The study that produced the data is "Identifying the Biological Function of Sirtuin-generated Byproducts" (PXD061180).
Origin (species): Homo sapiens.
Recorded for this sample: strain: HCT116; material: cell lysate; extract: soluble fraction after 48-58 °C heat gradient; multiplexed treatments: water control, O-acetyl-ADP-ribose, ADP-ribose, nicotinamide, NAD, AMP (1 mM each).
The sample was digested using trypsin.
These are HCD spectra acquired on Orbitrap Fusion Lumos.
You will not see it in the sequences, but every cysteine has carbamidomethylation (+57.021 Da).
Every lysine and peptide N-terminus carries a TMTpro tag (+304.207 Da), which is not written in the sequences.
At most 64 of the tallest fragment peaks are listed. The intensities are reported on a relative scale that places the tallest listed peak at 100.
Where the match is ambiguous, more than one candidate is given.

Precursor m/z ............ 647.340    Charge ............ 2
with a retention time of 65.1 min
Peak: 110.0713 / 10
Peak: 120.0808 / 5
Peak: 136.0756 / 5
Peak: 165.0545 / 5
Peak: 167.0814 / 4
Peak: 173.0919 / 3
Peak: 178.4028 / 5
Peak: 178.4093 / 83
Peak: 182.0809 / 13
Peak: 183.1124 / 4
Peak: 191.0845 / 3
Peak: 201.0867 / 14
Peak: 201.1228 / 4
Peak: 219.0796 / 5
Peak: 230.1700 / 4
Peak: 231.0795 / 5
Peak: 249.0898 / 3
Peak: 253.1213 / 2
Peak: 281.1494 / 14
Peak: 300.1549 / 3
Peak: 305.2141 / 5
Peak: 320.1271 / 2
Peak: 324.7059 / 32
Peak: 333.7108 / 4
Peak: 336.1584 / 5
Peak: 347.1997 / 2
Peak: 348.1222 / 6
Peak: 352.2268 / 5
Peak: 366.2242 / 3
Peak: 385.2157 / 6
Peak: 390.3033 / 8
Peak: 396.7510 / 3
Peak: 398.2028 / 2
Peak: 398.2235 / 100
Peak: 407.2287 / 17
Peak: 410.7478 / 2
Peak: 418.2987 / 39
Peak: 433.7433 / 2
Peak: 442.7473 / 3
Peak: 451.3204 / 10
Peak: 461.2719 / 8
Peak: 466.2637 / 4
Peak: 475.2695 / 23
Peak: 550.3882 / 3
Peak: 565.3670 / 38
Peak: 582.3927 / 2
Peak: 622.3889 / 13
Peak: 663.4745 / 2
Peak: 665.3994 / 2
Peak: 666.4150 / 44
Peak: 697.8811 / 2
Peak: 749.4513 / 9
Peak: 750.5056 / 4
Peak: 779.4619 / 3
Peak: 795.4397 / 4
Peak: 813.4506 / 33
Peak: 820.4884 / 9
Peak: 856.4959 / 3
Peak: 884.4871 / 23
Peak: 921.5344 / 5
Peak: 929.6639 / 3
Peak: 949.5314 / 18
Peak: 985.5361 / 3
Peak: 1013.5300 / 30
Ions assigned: 120.0808: imm F, 136.0756: imm Y, 182.0809: y1, 281.1494: y2, 300.1549: internal AEV, 305.2141: tag ion, 320.1271: internal TM[+15.9949]A, 348.1222: internal M[+15.9949]AE, 390.3033: a1, 418.2987: b1, 565.3670: b2, 666.4150: b3, 749.4513: b4-CH4SO, 795.4397: b4-H2O, 813.4506: b4, 820.4884: b5-CH4SO, 856.4959: a5, 884.4871: b5, 949.5314: b6-CH4SO, 985.5361: a6, 1013.5300: b6
Peptide candidates:
#1 IFTM[+15.9949]AEVY | high, 99%
Modified residues: oxidation on M4 | Chemical formula: C54[13C]7H93N9[15N]2O17S | Calculated monoisotopic mass: 1292.6647 Da | Matched intensity: 42% | Backbone bonds with an ion: 7 of 7 | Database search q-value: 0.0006 | From protein: Importin-9 (IPO9, Q96P70) | Residues: 196-203 | Taxon: Homo sapiens | Termini: one end was not made by the enzyme | Stretches of unproven order: none